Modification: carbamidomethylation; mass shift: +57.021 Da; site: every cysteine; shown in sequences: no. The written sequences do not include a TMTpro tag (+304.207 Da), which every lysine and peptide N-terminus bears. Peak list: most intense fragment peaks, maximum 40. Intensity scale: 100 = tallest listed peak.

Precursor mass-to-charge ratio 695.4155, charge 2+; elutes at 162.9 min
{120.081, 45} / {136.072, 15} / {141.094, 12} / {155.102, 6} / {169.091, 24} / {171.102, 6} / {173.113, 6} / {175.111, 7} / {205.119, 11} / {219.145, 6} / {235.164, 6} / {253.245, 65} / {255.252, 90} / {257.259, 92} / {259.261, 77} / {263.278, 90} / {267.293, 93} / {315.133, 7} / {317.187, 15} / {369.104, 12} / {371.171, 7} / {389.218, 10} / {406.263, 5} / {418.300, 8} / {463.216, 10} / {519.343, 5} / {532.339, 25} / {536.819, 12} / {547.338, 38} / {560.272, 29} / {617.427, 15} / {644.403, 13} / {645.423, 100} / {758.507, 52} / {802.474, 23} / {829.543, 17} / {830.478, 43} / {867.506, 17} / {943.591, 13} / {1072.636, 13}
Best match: IGGILANELSV
Confidence: 0.99
Molecular formula: C56[13C]7H109N13[15N]2O19; Calculated monoisotopic mass: 1388.8200 Da; Mass error: -2.5 ppm; Explained intensity: 22%; Cleavages seen: 8 of 10; Measured neutral mass: 1388.816 Da; Peptide ends: one end was not made by the enzyme
Identified fragments: 645.423 -> b4, 758.507 -> b5, 532.339 -> b3, 829.543 -> b6, 617.427 -> a4, 1072.636 -> b8, 943.591 -> b7, 205.119 -> y2, 418.300 -> b1

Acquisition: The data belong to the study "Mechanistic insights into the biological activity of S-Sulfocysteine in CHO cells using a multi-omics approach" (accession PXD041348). Organism(s): Cricetulus griseus. Recorded for this sample: run type: fraction series; strain: CHO-K1 GS; material: cells; extract: tryptic peptides, high pH reversed-phase fraction; fraction: fraction 3. Digest: trypsin. The data come from timsTOF Pro.